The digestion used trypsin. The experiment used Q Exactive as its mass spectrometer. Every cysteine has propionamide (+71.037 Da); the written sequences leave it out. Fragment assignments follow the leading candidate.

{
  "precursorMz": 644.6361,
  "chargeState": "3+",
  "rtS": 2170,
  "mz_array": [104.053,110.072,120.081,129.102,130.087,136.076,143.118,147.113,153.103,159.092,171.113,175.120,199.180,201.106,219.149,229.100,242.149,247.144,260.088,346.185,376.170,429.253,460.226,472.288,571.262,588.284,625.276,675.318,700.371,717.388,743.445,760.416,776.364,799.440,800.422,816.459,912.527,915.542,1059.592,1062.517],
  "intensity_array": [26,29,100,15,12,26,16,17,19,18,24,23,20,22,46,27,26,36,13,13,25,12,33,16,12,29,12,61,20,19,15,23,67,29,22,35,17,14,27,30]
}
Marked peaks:
- y1 +R, 175.120
- y3 +NG, 346.185
- y4 +N, 460.226
- y5 +Q, 588.284
- y6 +S, 675.318
- y7 +T, 776.364
- b2 +FV, 247.144
- y5-NH3, 571.262
- a2, 219.149
- int. LQ, 242.149
- imm. M, 104.053
- imm. F, 120.081
- imm. Y, 136.076
Interpretation: FVLQYATDSMTSQNNGR
Estimated confidence: 0.90
Other candidates: none
Modified residues: none; Molecular formula: C81H126N24O29S; Mass error: +1.1 ppm; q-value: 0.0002; Observed mass: 1930.886 Da; Order taken from the database: F1-V2, L3-M10, N15-G16